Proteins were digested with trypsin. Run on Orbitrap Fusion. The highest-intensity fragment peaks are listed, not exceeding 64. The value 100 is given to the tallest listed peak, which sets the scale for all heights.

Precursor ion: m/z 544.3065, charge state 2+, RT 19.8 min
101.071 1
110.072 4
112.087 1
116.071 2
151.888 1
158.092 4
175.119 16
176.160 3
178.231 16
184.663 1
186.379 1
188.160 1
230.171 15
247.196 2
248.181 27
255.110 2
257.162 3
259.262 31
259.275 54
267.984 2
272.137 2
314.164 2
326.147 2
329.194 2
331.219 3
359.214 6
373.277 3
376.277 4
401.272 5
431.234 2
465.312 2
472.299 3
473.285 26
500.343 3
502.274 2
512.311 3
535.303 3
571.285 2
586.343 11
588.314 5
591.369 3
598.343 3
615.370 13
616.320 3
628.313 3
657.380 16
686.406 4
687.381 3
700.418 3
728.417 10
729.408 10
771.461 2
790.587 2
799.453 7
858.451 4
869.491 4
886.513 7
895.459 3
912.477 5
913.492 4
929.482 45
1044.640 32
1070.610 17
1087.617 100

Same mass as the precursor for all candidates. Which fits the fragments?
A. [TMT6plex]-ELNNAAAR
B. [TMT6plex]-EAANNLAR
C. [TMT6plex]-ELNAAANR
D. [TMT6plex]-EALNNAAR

C

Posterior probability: 0.99
Identified fragments:
m/z 175.12: y1
m/z 431.23: y4
m/z 502.27: y5
m/z 616.32: y6
m/z 729.41: y7
m/z 359.21: b1
m/z 472.30: b2
m/z 586.34: b3
m/z 657.38: b4
m/z 728.42: b5
m/z 799.45: b6
m/z 913.49: b7
m/z 158.09: y1-NH3
m/z 272.14: y2-NH3
m/z 331.22: a1
m/z 700.42: a5
m/z 771.46: a6
m/z 535.30: precursor-H2O++
m/z 1087.62: precursor
m/z 112.09: immonium R-NH3
m/z 230.17: cleaved tag